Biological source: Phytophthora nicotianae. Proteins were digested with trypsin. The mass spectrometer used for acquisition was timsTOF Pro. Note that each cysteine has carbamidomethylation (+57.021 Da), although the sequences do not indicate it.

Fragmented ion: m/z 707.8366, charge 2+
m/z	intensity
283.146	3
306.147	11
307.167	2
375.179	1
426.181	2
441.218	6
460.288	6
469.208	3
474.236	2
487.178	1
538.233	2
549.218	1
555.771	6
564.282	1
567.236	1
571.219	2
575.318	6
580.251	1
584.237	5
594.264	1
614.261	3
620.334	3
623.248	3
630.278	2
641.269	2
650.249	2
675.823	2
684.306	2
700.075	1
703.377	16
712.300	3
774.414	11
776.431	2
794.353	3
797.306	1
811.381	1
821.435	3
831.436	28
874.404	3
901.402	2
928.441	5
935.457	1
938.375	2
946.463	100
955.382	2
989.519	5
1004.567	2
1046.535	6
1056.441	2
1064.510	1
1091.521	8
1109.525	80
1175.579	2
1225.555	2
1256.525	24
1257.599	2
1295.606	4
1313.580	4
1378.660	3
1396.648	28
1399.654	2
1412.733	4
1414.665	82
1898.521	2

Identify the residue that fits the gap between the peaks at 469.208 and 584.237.
The gap equals 115.029 and corresponds to asparagine (N) with deamidation, which has a residue mass of 115.027.

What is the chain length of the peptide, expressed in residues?
13 residues in total.

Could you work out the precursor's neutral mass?
1413.659 Da; that is (m/z − 1.00728) times 2.

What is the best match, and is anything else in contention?
TGFYN[Deamidated]GAQDTLAR (0.99)

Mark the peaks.
306.147 [b3], 441.218 [a4], 460.288 [y4], 469.208 [b4], 575.318 [y5], 584.237 [b5], 623.248 [b6-H2O], 684.306 [a7], 703.377 [y6], 712.300 [b7], 774.414 [y7], 831.436 [y8], 928.441 [y9-H2O], 946.463 [y9], 955.382 [b9], 1056.441 [b10], 1091.521 [y10-H2O], 1109.525 [y10], 1295.606 [y12-H2O], 1414.665 [prec]

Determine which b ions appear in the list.
b3, b4, b5, b7, b9 and b10.